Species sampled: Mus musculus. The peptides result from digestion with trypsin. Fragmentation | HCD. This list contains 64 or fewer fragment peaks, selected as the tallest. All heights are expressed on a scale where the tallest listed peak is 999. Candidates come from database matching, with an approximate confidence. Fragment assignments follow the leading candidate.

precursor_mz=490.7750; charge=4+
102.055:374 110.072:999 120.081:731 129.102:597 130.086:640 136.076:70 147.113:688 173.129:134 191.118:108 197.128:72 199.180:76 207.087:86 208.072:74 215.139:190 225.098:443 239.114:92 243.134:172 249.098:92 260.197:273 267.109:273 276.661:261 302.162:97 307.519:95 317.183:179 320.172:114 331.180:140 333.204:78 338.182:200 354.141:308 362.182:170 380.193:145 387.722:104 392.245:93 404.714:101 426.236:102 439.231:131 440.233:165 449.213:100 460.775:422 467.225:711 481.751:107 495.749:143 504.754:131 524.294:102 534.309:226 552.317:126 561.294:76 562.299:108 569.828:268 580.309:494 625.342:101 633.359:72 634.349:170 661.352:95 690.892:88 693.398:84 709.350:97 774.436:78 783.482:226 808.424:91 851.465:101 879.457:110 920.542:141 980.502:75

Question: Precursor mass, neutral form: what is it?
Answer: Subtract 1.00728 from the m/z and multiply the result by 4: 1959.071 Da.

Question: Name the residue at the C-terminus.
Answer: K, lysine.

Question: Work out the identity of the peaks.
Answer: y1 +K = 147.113, y2 +I = 260.197, y7 = 783.482, y7++ = 392.245, y8 +H = 920.542, y8++ = 460.775, y8+++ = 307.519, y9++ +F = 534.309, y10++ +A = 569.828, y11++ +E = 634.349, y12++ +L = 690.892, b3 +LSH = 338.182, b4 +E = 467.225, b5 +L = 580.309, b6 +L = 693.398, y1-H2O = 129.102, y1-NH3 = 130.086, y11-H2O++ = 625.342, b3-H2O = 320.172, b4-H2O = 449.213, b5-H2O = 562.299, a2 = 173.129, a4 = 439.231, a5 = 552.317, internal PV = 197.128, internal SH-H2O = 207.087, internal EL-CO = 215.139, internal SH = 225.098, internal HE-CO = 239.114, internal EL = 243.134, internal HE-H2O = 249.098, internal HE = 267.109, internal SHE = 354.141, internal HEL-H2O = 362.182, internal HEL = 380.193, imm. E = 102.055, imm. H = 110.072, imm. F = 120.081

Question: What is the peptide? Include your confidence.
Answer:
1) LSHELLEAFHNRGPVIK | confident, 99%

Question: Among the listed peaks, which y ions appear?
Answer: y1, y2, y7, y8, y9, y10, y11 and y12.

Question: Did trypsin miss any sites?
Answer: Cleavage did not occur after R12; the total is 1.